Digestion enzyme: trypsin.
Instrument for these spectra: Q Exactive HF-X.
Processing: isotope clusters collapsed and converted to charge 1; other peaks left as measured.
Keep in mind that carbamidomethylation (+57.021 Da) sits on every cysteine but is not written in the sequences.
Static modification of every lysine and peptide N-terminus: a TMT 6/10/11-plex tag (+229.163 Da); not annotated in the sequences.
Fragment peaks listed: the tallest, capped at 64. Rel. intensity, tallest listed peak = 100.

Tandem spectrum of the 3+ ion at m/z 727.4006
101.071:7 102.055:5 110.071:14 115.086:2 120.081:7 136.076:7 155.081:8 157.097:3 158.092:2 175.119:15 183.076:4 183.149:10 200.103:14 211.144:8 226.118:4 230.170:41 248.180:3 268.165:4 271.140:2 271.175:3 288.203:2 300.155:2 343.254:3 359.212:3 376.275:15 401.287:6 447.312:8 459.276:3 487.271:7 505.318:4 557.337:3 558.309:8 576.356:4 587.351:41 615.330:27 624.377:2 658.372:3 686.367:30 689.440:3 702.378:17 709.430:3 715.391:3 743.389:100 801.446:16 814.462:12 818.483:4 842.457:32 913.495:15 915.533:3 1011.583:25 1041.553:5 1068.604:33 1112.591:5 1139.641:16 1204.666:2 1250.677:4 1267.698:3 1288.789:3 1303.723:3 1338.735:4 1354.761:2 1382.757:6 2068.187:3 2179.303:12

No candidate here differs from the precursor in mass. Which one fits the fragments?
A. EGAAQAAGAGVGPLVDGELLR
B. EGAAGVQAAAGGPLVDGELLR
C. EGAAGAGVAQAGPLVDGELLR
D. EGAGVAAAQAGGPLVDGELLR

EGAAGAGVAQAGPLVDGELLR, listed as C.

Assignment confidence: very high
Peak identities: b7 = 743.389 | whole tag = 230.170 | y5 = 587.351 | y10 = 1068.604 | b8 = 842.457 | b6 = 686.367 | b5 = 615.330 | y9 = 1011.583 | y6 = 702.378 | y11 = 1139.641 | y7 = 801.446 | y1 = 175.119 | b9 = 913.495 | int AQ = 200.103 | a8 = 814.462 | int PL-CO = 183.149 | b4 = 558.309 | int GP = 155.081 | int PL = 211.144 | Q immonium = 101.071 | b3 = 487.271 | y3 = 401.287 | E immonium = 102.055 | b10 = 1041.553 | b11 = 1112.591 | int GPL = 268.165 | y12-NH3 = 1250.677 | y13 = 1338.735 | int AGP = 226.118 | b1 = 359.212 | y12 = 1267.698 | a6 = 658.372 | y2-NH3 = 271.175 | a3 = 459.276 | a7 = 715.391 | int GV = 157.097 | y1-NH3 = 158.092 | y2 = 288.203 | int GEL = 300.155 | int AQA = 271.140